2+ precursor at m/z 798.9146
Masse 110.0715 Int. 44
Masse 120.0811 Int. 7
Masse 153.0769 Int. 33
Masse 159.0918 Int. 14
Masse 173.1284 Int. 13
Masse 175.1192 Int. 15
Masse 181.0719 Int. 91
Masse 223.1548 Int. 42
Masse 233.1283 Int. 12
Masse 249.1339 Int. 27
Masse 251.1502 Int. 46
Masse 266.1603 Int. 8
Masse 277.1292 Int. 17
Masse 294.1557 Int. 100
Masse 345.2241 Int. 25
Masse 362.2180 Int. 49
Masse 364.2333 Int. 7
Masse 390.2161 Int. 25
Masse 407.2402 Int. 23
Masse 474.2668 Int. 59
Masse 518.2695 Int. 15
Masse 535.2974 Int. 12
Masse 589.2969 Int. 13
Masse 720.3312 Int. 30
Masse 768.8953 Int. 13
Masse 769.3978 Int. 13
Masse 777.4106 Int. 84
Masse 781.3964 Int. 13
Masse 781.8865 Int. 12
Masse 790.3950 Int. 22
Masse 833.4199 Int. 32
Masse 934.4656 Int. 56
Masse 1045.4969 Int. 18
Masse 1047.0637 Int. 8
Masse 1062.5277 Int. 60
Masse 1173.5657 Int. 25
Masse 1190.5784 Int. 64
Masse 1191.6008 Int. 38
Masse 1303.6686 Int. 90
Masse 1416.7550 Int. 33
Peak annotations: y1 175.1192, y3 345.2241, y4 474.2668, y5 589.2969, y6 720.3312, y7 833.4199, y8 934.4656, y9 1062.5277, y10 1190.5784, y11 1303.6686, y12 1416.7550, b1 181.0719, b2 294.1557, b3 407.2402, b4 535.2974, y9-NH3 1045.4969, y10-NH3 1173.5657, b4-NH3 518.2695, a1 153.0769, a2 266.1603, parent-NH3 2+ 790.3950, imm(H) 110.0715
Top hit: (+43.01)-HILQQTLMDEGLR - 0.99
Monoisotopic mass: 1595.8090 Da | Mass error: +3.5 ppm | Explained intensity: 66% | Bonds covered: 11 of 12 | Protein: NGFI-A-binding protein 2 (NAB2, Q15742) | Location: 453-465

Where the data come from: The sample comes from Homo sapiens. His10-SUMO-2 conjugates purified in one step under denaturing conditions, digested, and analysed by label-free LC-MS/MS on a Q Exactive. Proteins were digested with trypsin. Tandem mass spectra were obtained by HCD.